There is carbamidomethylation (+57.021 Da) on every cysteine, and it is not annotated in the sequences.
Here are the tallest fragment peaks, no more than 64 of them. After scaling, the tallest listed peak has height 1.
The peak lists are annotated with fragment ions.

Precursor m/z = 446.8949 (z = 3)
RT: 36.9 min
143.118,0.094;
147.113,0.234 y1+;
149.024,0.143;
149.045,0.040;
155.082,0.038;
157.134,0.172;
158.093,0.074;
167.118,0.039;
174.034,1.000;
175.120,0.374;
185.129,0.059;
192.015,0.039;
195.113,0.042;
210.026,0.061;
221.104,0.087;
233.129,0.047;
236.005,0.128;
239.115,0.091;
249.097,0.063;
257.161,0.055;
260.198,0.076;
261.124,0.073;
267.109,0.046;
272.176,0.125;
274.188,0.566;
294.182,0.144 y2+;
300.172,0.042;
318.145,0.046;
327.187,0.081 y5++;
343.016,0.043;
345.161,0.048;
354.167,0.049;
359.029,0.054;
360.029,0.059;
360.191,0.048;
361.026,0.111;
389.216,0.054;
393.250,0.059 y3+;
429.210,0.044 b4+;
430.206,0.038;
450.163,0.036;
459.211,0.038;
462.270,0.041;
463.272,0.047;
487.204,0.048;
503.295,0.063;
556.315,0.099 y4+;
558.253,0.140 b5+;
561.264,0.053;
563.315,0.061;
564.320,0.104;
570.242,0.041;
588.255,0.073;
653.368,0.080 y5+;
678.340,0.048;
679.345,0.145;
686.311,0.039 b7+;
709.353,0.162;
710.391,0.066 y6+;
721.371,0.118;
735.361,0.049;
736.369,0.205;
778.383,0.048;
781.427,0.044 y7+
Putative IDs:
* KENGEAGPYVFK, almost certain
Mods: none; Mass error: +1.0 ppm; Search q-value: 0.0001; Protein's organism: Chlamydomonas reinhardtii; Stretches of unproven order: K1-G4

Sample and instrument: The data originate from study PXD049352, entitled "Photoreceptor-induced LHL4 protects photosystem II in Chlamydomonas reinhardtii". Sampled organism(s): Chlamydomonas reinhardtii. Enzyme used for proteolysis: trypsin. Tandem mass spectra were obtained on Orbitrap Exploris 480.